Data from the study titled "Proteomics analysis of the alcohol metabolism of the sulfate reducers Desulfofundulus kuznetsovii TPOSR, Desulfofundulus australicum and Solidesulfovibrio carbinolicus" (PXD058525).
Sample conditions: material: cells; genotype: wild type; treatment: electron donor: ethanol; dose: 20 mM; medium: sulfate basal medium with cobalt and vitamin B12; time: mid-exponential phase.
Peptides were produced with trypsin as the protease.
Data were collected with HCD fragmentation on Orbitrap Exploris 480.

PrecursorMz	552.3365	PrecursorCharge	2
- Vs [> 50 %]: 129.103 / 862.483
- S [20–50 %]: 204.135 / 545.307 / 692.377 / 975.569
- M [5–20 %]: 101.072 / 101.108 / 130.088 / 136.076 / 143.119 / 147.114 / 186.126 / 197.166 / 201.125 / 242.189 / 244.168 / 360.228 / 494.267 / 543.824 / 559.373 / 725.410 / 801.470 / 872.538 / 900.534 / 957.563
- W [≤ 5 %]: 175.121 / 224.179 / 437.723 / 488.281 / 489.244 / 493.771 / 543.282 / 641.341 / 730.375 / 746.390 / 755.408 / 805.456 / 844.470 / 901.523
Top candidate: KLGLFGGAGVGK
Conf.: high, 99%
Close rivals: none in contention
Chemical formula: C51H86N14O13
Calculated mass: 1102.6499 Da
Error: +7.8 ppm
Backbone bonds with an ion: 10 of 11
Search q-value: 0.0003
From protein: ATP synthase subunit beta (atpD, A0A4P6I4U9)
Location: 154-165
Neutral mass: 1102.658 Da
Order not fixed by the main ion series: G7-A8
Peak annotations:
- 129.10: y1-H2O
- 862.48: y10
- 975.57: y11
- 692.38: y8
- 204.14: y2
- 545.31: y7
- 900.53: b10
- 801.47: b9
- 543.82: precursor-NH3++
- 147.11: y1
- 186.13: y2-H2O
- 101.11: a1
- 360.23: y4
- 130.09: y1-NH3
- 242.19: b2
- 872.54: a10
- 957.56: b11
- 805.46: y9
- 488.28: y6
- 224.18: b2-H2O